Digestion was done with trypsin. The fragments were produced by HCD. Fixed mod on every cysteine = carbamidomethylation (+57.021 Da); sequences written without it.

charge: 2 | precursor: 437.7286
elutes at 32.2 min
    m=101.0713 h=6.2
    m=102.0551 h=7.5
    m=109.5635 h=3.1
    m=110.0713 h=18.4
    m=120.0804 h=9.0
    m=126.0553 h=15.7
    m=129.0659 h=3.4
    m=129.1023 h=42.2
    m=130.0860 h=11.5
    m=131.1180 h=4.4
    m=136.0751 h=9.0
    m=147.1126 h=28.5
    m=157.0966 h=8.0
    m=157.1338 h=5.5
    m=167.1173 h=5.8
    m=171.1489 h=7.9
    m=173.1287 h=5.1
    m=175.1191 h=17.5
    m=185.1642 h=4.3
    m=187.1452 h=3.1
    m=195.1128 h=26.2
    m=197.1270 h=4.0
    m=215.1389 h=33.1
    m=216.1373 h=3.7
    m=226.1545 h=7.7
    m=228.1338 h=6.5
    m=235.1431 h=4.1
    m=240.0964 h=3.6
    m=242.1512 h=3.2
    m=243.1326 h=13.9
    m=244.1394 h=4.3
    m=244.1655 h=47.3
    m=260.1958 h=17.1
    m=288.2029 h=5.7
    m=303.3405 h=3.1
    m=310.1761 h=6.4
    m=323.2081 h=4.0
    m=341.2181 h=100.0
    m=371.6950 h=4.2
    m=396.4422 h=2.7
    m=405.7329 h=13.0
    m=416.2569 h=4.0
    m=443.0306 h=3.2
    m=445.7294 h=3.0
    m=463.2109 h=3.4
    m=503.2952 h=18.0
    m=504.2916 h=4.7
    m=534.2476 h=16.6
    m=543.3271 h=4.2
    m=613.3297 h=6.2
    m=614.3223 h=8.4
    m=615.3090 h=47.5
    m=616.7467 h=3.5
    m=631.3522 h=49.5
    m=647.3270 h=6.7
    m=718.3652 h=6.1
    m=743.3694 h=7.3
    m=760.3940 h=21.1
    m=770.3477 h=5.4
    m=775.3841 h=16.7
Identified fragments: {"175.1191": "y1 +R", "463.2109": "y3 +CQ", "534.2476": "y4 +A", "647.3270": "y5 +L", "718.3652": "y6 +A", "775.3841": "y7 +G", "157.0966": "b2 +VG", "228.1338": "b3 +A", "341.2181": "b4 +L", "323.2081": "b4-18", "129.1023": "a2", "242.1512": "internal-GAL", "101.0713": "imm(Q)"}
Leading candidate: VGALACQR
Reliability: 0.90
Molecular formula: C35H63N13O11S
Monoisotopic mass: 873.4491 Da
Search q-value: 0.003
Neutral mass: 873.443 Da